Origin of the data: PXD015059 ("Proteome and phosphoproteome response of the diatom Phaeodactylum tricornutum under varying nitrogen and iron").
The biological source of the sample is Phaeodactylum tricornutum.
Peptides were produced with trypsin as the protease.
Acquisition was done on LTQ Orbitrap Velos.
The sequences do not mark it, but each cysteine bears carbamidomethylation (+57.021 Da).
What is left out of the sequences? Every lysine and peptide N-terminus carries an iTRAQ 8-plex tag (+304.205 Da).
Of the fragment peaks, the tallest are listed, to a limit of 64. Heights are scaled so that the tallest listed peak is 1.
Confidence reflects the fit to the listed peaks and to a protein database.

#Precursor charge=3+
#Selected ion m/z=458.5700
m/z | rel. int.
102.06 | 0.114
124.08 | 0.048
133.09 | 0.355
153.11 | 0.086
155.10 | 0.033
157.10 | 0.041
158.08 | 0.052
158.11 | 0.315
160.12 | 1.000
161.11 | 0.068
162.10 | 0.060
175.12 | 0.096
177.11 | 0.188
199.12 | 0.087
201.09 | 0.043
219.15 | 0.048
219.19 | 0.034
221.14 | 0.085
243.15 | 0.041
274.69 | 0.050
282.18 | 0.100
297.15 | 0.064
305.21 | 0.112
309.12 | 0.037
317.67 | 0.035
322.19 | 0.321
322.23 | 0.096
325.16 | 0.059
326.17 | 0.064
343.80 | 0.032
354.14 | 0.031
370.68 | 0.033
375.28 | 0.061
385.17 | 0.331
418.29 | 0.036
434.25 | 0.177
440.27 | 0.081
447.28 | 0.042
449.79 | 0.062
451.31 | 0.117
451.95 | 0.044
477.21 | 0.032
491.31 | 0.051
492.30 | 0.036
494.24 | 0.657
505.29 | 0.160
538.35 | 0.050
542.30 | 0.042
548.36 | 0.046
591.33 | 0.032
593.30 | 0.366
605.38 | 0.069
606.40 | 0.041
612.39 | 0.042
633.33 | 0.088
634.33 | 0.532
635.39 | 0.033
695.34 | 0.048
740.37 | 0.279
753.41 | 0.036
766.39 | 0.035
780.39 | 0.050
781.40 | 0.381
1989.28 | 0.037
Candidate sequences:
1. EAEFVGDFR [firm]
Chemical formula: C55[13C]7H92N15[15N]O19 | Share of listed intensity explained: 41% | Backbone bonds with an ion: 7 of 8 | Neutral mass: 1372.688 Da | Termini: one end was not made by the enzyme | Order not fixed by the main ion series: G6-D7
Fragment assignments: 102.06: E immonium | 175.12: y1 | 297.15: y5²⁺ | 322.19: y2 | 434.25: b1 | 477.21: y4-NH3 | 494.24: y4 | 505.29: b2 | 593.30: y5 | 634.33: b3 | 740.37: y6 | 753.41: a4 | 781.40: b4